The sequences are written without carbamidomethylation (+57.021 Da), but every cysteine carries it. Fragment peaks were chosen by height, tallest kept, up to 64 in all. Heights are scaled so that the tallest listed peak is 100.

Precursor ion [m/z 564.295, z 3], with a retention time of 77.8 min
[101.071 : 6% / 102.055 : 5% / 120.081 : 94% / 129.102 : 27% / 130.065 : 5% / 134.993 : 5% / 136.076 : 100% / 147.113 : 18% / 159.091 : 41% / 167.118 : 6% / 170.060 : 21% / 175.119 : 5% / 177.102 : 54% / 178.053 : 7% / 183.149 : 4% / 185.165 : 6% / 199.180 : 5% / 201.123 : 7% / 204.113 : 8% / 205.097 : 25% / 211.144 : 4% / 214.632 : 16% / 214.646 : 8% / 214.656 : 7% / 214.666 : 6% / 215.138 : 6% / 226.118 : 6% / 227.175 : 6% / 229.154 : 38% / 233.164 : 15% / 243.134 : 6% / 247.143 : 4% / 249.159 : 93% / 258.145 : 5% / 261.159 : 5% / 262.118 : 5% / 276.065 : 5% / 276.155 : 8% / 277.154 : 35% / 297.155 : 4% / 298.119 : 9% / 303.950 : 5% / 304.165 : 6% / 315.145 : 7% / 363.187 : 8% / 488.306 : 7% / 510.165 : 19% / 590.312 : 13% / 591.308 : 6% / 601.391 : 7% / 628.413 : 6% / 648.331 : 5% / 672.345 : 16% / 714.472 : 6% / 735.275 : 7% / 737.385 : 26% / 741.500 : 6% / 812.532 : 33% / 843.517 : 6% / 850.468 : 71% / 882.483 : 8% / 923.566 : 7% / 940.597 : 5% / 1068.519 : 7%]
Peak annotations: 136.08 [immonium Y]; 129.10 [y1-H2O]; 510.17 [b4]; 147.11 [y1]; 276.16 [y2]; 601.39 [y5]; 735.28 [b6]; 488.31 [y4]; 714.47 [y6]; 843.52 [y7]; 101.07 [immonium Q]; 102.06 [immonium E]; 258.15 [y2-H2O]
Call: AYCDPQIEIIVIEK
Estimated probability: 99%
Molecular formula: C76H123N17O24S
Calculated monoisotopic mass: 1689.8648 Da
Bond coverage: 8 of 13
Protein match: Zinc finger CCCH-type antiviral protein 1 (Zc3hav1, Q3UPF5)
Protein's organism: Mus musculus
Residues the ladder does not order: A1-D4, P5-Q6, V11-I12

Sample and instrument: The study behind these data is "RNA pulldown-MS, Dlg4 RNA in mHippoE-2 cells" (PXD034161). The sample was prepared from Mus musculus. The study seeks RNA-binding proteins that prefer m6A-modified RNA, using a biotinylated RNA bait from a known m6A site in the Dlg4 (PSD-95) mRNA 3'-UTR. Lysates of a mouse hippocampal cell line were pulled down with m6A-RNA, unmodified A-RNA or no RNA, and the eluates were compared by proteomics. Sample conditions: strain: mHippoE-2; material: hippocampal cell line lysate; extract: RNA pulldown, streptavidin-agarose, biotin elution. The digesting enzyme was trypsin. Instrument of acquisition: Q Exactive HF.